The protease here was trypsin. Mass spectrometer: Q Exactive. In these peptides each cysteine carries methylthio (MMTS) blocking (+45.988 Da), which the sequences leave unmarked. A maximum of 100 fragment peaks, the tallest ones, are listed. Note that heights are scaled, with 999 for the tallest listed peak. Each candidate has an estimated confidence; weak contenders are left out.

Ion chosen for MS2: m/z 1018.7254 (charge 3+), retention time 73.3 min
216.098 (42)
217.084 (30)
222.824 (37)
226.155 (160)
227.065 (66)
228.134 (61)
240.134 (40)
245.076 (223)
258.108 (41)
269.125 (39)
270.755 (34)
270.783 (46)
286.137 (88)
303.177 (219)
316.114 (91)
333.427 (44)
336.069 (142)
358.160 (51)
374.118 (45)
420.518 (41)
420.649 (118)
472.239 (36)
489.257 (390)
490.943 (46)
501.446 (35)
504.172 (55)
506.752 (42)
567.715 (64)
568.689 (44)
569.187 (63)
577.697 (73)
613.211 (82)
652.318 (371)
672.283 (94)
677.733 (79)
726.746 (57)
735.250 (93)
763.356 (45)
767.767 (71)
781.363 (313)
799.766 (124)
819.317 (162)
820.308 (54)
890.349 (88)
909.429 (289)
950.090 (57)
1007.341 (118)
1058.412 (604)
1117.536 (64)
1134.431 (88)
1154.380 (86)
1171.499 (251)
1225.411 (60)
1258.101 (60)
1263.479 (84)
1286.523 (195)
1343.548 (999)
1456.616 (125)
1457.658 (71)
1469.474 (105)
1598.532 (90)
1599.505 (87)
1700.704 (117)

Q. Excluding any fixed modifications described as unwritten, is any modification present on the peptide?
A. Yes. Mods: oxidation on M10.

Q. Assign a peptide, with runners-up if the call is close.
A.
* CGEPKDTDDM[+15.9949]AEDEIGDLCQEYWQR: 99%

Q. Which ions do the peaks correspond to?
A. y2 303.177, y3 489.257, y4 652.318, y5 781.363, y6 909.429, y7 1058.412, y8 1171.499, y9 1286.523, y10 1343.548, y10(2+) 672.283, y11 1456.616, y13 1700.704, b3 336.069, b9 1007.341, b9(2+) 504.172, b10 1154.380, b10(2+) 577.697, b11 1225.411, b11(2+) 613.211, b12(2+) 677.733, b13 1469.474, b13(2+) 735.250, b14 1598.532, b14(2+) 799.766, y5-H2O 763.356, b10-H2O(2+) 568.689, b10-NH3(2+) 569.187, internal DT 217.084, internal PK 226.155, internal ED-H2O 227.065, internal ED 245.076, internal QE 258.108, internal IGD 286.137, internal AED 316.114, internal DEI 358.160, internal EDE 374.118

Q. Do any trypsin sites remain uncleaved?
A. Yes, 1: after K5.

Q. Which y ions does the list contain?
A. y2, y3, y4, y5, y6, y7, y8, y9, y10, y11 and y13.